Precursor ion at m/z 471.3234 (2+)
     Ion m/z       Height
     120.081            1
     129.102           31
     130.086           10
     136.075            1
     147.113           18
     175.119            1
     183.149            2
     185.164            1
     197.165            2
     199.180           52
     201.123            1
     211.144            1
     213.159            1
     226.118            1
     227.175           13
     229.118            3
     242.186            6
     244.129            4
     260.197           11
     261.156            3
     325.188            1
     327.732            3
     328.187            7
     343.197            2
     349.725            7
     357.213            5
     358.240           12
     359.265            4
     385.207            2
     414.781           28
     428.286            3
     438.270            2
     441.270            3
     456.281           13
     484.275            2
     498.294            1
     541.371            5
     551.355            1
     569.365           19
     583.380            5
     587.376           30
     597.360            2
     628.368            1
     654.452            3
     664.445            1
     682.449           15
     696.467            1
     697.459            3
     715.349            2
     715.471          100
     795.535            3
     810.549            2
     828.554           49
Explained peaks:
129.102 → y1-H2O
130.086 → y1-NH3
147.113 → y1
185.164 → int. LV-CO
199.180 → a2
201.123 → int. DL-CO
213.159 → int. LV
227.175 → b2
229.118 → int. DL
242.186 → y2-H2O
244.129 → int. KD
260.197 → y2
328.187 → int. DLV
349.725 → y6-NH3(2+)
357.213 → int. LKD
358.240 → y6(2+)
359.265 → y3
414.781 → y7(2+)
441.270 → int. DLVL
456.281 → int. KDLV
569.365 → y5-H2O
583.380 → b5
587.376 → y5
654.452 → a6
682.449 → b6
697.459 → y6-H2O
715.471 → y6
795.535 → b7
810.549 → y7-H2O
828.554 → y7
Interpretation: ILKDLVLK (99%)
Modifications: none; Chemical formula: C45H84N10O11; Theoretical neutral mass: 940.6321 Da; Precursor error: +0.2 ppm; Matched intensity: 92%

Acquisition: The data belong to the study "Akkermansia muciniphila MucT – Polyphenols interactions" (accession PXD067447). The sample material stems from Akkermansia muciniphila ATCC BAA-835. Recorded for this sample: strain: MucT (ATCC BAA-835); material: cells; medium: basal medium; treatment: vehicle control; time: 21 h. Enzyme used for proteolysis: trypsin. How were the spectra acquired? On Orbitrap Exploris 480, using HCD.